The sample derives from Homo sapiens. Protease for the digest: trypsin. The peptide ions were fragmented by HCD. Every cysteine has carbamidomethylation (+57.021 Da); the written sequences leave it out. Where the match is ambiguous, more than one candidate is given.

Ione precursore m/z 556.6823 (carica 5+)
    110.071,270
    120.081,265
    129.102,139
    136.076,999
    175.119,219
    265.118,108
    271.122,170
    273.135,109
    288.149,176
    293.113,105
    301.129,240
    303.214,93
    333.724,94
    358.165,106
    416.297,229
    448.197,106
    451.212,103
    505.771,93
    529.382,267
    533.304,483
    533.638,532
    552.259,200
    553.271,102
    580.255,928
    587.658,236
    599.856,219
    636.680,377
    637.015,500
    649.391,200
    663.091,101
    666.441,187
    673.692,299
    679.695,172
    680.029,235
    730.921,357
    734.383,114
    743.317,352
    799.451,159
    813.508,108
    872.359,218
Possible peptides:
1. MRYEYEFYHYVKEQFHLLKR [high, 99%]
Mods: none
Formula: C132H187N33O32S
Precursor error: +0.4 ppm
Matched intensity: 91%
Organism: Homo sapiens
Neutral mass: 2778.375 Da
Residues whose order the peaks leave open: M1-R2, K12-Q14
Assignments:
175.12 y1
303.21 y2
416.30 y3
529.38 y4
666.44 y5
333.72 y5 2+
813.51 y6
599.86 y9 2+
649.39 y10 2+
730.92 y11 2+
799.45 y12 2+
533.30 y12 3+
587.66 y13 3+
636.68 y14 3+
679.70 y15 3+
288.15 b2
451.21 b3
580.26 b4
743.32 b5
872.36 b6
271.12 b2-NH3
552.26 a4
553.27 p-NH3 5+
265.12 internal YE-CO
273.14 internal YH-CO
293.11 internal YE
301.13 internal YH
448.20 internal FYH
110.07 immonium H
120.08 immonium F
136.08 immonium Y
533.64 y12 3+ isotope
637.02 y14 3+ isotope
680.03 y15 3+ isotope